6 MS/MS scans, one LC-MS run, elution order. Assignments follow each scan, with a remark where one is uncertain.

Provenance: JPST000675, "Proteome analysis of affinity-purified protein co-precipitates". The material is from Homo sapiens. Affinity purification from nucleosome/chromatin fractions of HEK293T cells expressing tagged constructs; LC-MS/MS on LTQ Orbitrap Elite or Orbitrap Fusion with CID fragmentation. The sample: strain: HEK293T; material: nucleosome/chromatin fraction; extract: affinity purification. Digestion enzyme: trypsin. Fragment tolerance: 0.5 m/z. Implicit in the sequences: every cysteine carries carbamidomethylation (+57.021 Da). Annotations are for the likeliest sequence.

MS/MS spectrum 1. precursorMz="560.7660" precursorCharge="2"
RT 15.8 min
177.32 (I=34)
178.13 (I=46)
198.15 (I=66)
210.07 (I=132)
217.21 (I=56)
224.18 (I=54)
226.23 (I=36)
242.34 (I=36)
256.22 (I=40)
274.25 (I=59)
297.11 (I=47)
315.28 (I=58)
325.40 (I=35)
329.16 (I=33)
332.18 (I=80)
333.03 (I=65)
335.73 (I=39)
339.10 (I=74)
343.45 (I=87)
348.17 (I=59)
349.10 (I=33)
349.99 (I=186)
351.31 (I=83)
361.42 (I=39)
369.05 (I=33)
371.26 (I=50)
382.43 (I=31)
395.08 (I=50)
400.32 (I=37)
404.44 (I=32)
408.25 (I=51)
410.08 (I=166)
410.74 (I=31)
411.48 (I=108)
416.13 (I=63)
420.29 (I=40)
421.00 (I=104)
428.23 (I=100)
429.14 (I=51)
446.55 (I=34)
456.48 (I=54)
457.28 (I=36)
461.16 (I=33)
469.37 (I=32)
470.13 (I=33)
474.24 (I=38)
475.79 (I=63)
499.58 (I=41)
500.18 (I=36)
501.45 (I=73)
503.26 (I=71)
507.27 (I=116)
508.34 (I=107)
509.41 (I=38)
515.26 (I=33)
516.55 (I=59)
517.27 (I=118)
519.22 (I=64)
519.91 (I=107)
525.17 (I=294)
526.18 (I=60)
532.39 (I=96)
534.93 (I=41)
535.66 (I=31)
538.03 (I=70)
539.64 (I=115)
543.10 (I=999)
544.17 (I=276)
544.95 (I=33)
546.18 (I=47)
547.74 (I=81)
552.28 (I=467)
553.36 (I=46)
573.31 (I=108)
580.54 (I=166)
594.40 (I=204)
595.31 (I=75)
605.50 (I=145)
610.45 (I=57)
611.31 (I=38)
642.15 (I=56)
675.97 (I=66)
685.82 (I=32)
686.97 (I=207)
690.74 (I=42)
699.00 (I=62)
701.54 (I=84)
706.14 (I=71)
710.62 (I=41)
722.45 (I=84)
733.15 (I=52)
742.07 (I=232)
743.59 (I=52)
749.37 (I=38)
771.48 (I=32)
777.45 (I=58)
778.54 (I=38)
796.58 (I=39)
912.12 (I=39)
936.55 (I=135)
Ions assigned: nothing assigned
Match: unidentified
Neutral mass: 1119.517 Da

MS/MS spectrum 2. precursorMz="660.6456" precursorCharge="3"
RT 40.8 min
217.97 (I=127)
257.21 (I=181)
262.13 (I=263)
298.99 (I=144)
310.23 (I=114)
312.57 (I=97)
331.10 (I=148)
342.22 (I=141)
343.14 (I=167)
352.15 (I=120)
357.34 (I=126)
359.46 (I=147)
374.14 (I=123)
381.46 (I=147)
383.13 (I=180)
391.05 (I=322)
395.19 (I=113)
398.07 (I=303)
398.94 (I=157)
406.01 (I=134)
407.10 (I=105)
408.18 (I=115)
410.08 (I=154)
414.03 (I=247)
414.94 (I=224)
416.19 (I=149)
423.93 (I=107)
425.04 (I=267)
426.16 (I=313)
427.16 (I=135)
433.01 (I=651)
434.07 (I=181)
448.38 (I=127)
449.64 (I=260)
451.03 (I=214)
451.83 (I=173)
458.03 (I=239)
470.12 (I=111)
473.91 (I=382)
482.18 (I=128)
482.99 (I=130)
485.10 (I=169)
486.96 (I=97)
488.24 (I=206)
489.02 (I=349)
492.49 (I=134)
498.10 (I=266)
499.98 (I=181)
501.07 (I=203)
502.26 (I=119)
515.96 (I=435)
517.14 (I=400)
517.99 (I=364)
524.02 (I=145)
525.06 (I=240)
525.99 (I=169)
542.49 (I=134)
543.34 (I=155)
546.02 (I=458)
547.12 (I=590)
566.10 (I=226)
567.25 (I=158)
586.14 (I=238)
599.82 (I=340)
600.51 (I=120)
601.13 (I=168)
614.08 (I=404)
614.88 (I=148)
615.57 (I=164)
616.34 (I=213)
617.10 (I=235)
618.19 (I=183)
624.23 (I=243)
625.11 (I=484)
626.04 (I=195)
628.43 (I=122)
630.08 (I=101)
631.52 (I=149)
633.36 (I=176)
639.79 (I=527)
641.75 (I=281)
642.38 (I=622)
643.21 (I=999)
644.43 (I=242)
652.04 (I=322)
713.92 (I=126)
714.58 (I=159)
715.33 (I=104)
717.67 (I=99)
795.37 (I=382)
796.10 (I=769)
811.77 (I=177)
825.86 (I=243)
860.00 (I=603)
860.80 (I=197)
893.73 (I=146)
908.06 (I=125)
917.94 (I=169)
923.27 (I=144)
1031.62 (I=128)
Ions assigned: {"y2 +RR": 331.10, "y5 +LGD": 616.34, "y9(2+)": 489.02, "y11(2+) +HL": 614.08, "y13(2+) +TV": 713.92, "y14(2+) +Y": 795.37, "y15(2+) +E": 860.00, "b2 +M[+15.9949]N": 262.13, "b3 +E": 391.05}
Match: M[+15.9949]NEYTVHLGSDTLGDRR
Estimated probability: 50%
Alternatives: none of these (50%)
Neutral mass: 1978.915 Da

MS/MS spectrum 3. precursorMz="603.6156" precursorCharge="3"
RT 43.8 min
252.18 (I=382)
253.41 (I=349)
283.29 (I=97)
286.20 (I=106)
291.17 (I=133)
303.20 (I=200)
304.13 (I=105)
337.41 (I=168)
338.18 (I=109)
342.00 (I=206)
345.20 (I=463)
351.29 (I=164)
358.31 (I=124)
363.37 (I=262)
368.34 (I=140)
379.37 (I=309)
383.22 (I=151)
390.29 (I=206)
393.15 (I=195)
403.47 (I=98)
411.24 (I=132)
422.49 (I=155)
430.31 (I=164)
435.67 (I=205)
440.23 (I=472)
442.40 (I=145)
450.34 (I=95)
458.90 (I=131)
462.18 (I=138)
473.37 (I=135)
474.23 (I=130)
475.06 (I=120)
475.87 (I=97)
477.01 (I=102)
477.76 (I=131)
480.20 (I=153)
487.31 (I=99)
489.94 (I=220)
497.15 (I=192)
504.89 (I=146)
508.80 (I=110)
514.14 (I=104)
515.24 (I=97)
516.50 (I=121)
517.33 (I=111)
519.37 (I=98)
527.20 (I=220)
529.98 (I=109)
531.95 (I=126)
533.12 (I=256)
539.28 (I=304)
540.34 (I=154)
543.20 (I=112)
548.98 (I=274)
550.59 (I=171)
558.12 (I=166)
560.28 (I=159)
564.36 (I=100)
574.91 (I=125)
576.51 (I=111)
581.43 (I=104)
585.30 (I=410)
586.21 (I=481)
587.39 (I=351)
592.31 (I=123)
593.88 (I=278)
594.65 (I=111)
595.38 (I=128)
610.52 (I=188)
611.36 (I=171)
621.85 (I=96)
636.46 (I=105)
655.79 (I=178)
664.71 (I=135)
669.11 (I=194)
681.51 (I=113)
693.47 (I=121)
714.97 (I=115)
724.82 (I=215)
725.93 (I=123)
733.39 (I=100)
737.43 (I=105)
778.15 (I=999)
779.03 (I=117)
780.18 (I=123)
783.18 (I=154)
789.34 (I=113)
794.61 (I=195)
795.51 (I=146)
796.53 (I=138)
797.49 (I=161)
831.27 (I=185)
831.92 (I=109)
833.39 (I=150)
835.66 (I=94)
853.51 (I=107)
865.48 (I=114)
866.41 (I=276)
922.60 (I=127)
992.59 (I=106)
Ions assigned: nothing assigned
Match: no peptide assigned
Neutral mass: 1807.825 Da

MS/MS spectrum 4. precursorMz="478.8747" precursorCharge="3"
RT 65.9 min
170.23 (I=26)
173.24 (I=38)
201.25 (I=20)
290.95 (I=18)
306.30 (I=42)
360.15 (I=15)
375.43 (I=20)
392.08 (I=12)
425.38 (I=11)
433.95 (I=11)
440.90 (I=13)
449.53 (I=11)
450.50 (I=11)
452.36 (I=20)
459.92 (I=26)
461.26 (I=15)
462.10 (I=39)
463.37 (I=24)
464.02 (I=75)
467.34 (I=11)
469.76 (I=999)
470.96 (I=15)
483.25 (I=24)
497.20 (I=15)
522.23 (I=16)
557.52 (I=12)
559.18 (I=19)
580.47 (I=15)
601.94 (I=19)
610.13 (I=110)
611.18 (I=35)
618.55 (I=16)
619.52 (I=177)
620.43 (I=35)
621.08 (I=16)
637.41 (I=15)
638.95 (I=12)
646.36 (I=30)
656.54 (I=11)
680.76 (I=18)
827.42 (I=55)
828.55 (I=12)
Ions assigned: nothing assigned
Match: no confident match
Neutral mass: 1433.602 Da

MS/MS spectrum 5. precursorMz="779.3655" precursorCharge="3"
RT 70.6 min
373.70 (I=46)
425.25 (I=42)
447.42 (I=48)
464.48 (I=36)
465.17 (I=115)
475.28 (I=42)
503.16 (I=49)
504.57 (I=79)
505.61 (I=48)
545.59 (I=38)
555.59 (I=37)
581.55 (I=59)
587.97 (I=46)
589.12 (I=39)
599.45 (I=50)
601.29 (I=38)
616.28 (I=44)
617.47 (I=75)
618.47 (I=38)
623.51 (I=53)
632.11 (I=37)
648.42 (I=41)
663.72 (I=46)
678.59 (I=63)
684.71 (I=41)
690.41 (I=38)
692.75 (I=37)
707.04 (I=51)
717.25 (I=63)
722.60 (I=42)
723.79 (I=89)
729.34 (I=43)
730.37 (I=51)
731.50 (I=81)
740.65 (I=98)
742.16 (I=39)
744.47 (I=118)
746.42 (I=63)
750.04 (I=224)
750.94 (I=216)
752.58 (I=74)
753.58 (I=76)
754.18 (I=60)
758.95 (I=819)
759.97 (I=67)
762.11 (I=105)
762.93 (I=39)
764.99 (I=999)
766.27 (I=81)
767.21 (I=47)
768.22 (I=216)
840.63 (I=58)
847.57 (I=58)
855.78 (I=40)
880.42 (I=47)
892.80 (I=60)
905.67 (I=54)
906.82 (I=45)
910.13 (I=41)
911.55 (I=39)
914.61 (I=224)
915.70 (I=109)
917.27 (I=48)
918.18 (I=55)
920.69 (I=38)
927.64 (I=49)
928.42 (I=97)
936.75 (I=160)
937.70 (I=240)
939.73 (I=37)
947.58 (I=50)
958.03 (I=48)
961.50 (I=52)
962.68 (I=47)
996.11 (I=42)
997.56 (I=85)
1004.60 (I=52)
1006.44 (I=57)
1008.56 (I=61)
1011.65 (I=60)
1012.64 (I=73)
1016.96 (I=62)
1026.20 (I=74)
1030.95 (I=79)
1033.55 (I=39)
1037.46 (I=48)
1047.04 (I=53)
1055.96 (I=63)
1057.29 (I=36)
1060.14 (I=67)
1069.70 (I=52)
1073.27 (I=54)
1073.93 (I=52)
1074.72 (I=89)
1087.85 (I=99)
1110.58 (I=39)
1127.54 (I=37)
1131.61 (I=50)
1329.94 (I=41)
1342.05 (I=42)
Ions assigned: nothing assigned
Match: no peptide assigned
Neutral mass: 2335.075 Da

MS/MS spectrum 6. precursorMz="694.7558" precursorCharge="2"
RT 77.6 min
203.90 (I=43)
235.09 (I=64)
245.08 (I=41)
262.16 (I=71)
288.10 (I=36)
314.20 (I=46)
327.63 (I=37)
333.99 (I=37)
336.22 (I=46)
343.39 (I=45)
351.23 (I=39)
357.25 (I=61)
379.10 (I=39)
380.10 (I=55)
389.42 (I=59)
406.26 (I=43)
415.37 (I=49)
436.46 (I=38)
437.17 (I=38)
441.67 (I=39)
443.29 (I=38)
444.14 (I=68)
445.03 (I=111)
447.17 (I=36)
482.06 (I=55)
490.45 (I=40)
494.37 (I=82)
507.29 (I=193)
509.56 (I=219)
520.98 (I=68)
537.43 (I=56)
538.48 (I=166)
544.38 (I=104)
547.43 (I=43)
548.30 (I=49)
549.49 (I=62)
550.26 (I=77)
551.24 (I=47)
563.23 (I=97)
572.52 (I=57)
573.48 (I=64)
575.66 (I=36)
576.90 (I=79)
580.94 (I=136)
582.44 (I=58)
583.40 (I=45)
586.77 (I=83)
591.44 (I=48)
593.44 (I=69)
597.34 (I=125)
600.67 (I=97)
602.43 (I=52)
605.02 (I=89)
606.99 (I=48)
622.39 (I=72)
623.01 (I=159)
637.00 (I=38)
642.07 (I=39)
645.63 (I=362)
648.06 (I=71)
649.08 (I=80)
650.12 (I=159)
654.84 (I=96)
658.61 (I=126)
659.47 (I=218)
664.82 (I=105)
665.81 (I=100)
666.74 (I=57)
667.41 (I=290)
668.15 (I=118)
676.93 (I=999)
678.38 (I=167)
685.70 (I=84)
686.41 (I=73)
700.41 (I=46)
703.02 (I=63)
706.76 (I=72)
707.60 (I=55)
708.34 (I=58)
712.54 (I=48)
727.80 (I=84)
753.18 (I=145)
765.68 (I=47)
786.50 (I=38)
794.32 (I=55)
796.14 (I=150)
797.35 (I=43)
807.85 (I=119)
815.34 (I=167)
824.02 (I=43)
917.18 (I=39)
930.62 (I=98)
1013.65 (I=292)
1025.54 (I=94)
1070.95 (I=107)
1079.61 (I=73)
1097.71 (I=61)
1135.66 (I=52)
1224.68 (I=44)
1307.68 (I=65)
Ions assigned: nothing assigned
Match: unknown
Neutral mass: 1387.497 Da